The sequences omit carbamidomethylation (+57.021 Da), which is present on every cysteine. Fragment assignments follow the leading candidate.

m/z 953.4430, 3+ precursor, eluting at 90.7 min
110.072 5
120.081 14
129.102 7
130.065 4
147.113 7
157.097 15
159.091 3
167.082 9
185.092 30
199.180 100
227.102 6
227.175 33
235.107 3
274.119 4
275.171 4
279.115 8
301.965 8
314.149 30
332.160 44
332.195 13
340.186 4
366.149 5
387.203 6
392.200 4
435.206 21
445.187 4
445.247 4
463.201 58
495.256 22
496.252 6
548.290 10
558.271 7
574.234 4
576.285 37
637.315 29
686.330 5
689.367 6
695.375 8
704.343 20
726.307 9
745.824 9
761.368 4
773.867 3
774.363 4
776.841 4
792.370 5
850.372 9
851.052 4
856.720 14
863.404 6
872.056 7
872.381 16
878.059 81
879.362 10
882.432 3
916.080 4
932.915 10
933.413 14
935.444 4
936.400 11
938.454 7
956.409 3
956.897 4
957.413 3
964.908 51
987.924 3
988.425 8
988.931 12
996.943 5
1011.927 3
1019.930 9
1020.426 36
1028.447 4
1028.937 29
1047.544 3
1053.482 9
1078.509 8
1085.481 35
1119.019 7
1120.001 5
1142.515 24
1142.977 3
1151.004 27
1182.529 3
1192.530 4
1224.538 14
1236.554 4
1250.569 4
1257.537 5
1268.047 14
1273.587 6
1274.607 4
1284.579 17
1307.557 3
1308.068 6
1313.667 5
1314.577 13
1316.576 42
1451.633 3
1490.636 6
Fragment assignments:
147.113	y1
882.432	y8
1257.537	y12
1314.577	y13
1451.633	y14
726.307	y14++
776.841	y15++
850.372	y16++
936.400	y18++
964.908	y19++
1028.937	y20++
1085.481	y21++
1151.004	y22++
1224.538	y23++
1268.047	y24++
1316.576	y25++
878.059	y25+++
227.175	b2
689.367	b6
129.102	y1-H2O
1250.569	y13-CH4SO
932.915	y19-CH4SO++
956.409	y19-NH3++
996.943	y20-CH4SO++
1019.930	y20-H2O++
1020.426	y20-NH3++
1053.482	y21-CH4SO++
1192.530	y23-CH4SO++
1284.579	y25-CH4SO++
1307.557	y25-H2O++
1308.068	y25-NH3++
199.180	a2
314.149	int PSF-H2O
332.160	int PSF
366.149	int SFM
392.200	int FML
445.247	int IPSF
463.201	int PSFM
576.285	int PSFML
704.343	int PSFMLQ
110.072	imm H
120.081	imm F
933.413	y19-CH4SO++ M+1
Best candidate: IIPSFMLQGGDFTHGNGM(+15.99)GGESIYGEK, 99%
Precursor error: +0.7 ppm; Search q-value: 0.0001; From protein: Peptidyl-prolyl cis-trans isomerase CYP20-1 (CYP20-1, Q9SP02); Neutral mass: 2857.307 Da; Stretches of unproven order: G10-D11, N16-G19, G20-E26

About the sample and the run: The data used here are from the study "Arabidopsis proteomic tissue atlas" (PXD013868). Sample: Arabidopsis thaliana. Digestion protease: trypsin. Note that the data were acquired on Q Exactive HF with HCD fragmentation.